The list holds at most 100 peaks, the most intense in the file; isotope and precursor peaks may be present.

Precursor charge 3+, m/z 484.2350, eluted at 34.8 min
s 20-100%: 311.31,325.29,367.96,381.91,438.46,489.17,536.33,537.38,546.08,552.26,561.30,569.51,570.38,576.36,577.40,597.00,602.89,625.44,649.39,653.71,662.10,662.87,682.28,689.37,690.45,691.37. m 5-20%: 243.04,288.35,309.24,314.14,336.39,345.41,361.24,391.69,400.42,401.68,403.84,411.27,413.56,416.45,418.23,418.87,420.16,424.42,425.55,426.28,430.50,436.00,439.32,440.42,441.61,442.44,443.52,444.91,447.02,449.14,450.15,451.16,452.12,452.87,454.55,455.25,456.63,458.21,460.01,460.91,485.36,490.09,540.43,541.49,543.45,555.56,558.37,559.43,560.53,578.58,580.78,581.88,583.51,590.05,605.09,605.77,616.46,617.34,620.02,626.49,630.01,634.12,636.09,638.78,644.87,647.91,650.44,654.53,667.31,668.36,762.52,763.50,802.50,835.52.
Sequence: MHC(cam)FSVLTTAAGR (prob. 40%)
Precursor neutral mass: 1449.683 Da
Peak labels:
689.37: y7
345.41: y7^2
381.91: b6^2
438.46: y9^2 or b7^2
576.36: y6 or b4

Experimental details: Organisms in this study: Mus musculus and Rattus norvegicus. Sample conditions: method: Orbitrap Elite, nanoLC-MS/MS, CID top-10, positive; genotype: Noelin-1/2/3 triple knockout; treatment: affinity purification with anti-GluA1-4 antibody mix. The digest was prepared with trypsin. The fragments were produced by CID. Fragment tolerance: 0.5 m/z.